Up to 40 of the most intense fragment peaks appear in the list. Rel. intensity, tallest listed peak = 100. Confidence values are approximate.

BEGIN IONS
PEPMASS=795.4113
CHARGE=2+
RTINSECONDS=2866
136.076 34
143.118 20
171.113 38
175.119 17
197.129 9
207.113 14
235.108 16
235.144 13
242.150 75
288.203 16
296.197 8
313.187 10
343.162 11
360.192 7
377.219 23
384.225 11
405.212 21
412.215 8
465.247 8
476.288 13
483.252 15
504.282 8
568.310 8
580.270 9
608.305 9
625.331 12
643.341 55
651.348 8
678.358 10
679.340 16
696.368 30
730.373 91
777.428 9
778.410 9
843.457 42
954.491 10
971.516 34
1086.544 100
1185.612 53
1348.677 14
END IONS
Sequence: GLAYVDQLSPEEIR (confident)
Chemical formula: C70H112N18O24; Calculated mass: 1588.8097 Da; Error: -1.0 ppm; Bond coverage: 10 of 13; Source protein: Glutamine--tRNA ligase (glnS, Q7N743); Position in protein: 118-131; Taxon: Photorhabdus laumondii; Precursor neutral mass: 1588.808 Da
Interpreted peaks:
- 136.076: Y immonium
- 143.118: a2
- 171.113: b2
- 175.119: y1
- 207.113: int(AY-CO)
- 235.108: int(AY)
- 242.150: b3
- 288.203: y2
- 343.162: int(VDQ)
- 377.219: a4
- 405.212: b4
- 476.288: a5
- 504.282: b5
- 625.331: y5-H2O
- 643.341: y5
- 730.373: y6
- 843.457: y7
- 954.491: y8-NH3
- 971.516: y8
- 1086.544: y9
- 1185.612: y10
- 1348.677: y11

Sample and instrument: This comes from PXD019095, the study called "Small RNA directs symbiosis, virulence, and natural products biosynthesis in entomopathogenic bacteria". Source species: Photorhabdus laumondii. The protease used was trypsin. Spectra from Q Exactive.